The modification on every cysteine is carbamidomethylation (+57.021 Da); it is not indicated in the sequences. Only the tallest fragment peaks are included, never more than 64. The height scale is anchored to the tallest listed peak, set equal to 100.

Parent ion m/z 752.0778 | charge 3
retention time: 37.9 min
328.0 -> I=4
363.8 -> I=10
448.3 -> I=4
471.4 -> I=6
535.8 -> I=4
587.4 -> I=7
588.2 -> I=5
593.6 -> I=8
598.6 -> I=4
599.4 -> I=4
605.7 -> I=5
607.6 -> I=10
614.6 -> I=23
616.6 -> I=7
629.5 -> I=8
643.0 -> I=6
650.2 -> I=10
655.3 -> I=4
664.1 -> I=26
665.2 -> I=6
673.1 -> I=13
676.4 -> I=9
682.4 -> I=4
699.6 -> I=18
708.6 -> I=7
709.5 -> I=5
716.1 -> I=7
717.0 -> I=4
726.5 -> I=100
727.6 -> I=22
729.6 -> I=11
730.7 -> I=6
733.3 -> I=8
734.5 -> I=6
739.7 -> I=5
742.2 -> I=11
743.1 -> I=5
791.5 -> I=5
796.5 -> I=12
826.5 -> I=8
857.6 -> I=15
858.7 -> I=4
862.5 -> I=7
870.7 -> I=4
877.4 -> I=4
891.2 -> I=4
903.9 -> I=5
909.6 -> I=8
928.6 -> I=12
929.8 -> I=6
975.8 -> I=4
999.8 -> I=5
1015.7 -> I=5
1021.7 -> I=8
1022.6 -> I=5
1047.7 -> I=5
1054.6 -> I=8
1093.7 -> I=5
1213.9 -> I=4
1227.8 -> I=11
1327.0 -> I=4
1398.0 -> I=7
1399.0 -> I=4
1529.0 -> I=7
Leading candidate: VISSDRVLELDVAMPGTPRAK
Confidence: very strong, 99%
Mods: none
Error: -1.6 ppm
Matched intensity: 56%
Measured neutral mass: 2253.212 Da
Order taken from the database: V1-I2, S3-L8, L10-D11, G16-T17, P18-A20
Peak identities: y(4) at 471.4 | y(6) at 629.5 | y(7) at 726.5 | y(7)^2+ at 363.8 | y(8) at 857.6 | y(9) at 928.6 | y(19)^2+ at 1021.7 | b(8) at 870.7 | b(9) at 999.8 | b(11) at 1227.8 | b(11)^2+ at 614.6 | b(12) at 1327.0 | b(12)^2+ at 664.1 | b(13) at 1398.0 | b(13)^2+ at 699.6 | b(14) at 1529.0 | b(20)^2+ at 1054.6 | y(7)-H2O at 708.6 | a(7) at 729.6 | y(7) isotope at 727.6 | y(8) isotope at 858.7 | y(9) isotope at 929.8 | b(13) isotope at 1399.0

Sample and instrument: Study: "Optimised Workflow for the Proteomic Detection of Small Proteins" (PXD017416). Taxon: Bacillus subtilis subsp. subtilis str. 168. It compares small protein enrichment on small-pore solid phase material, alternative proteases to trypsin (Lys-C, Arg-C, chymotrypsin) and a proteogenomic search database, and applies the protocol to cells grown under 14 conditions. The sample: strain: 168 trp+; material: cells (intracellular proteins); extract: Lys-C digest; method: LTQ Orbitrap Elite, CID. The peptides come from proteins digested with trypsin. Note that fragmentation was by CID. Fragment m/z values are accurate only to about 0.5.